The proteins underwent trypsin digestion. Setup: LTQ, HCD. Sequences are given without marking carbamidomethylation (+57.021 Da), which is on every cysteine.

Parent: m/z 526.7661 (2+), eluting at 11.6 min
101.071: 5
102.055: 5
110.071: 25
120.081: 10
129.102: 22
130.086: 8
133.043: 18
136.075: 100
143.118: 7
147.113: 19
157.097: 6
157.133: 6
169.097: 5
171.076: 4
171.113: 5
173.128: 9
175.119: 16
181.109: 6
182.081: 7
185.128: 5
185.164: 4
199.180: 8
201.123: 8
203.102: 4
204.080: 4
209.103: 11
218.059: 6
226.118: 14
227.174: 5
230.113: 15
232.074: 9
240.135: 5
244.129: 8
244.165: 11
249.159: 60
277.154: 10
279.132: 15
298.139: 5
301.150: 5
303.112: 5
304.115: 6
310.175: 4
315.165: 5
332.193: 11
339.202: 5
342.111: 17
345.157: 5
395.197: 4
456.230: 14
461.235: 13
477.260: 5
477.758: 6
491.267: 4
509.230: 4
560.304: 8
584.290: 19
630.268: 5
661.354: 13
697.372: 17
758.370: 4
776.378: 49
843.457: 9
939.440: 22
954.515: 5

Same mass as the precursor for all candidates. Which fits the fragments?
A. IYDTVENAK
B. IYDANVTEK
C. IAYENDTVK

A, i.e. IYDTVENAK.

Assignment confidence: 99%
Fragment assignments: 102.055 [immonium E]; 129.102 [y1-H2O]; 130.086 [y1-NH3]; 136.075 [immonium Y]; 147.113 [y1]; 201.123 [y2-NH3]; 249.159 [a2]; 277.154 [b2]; 315.165 [y3-NH3]; 332.193 [y3]; 461.235 [y4]; 560.304 [y5]; 661.354 [y6]; 758.370 [y7-H2O]; 776.378 [y7]; 939.440 [y8]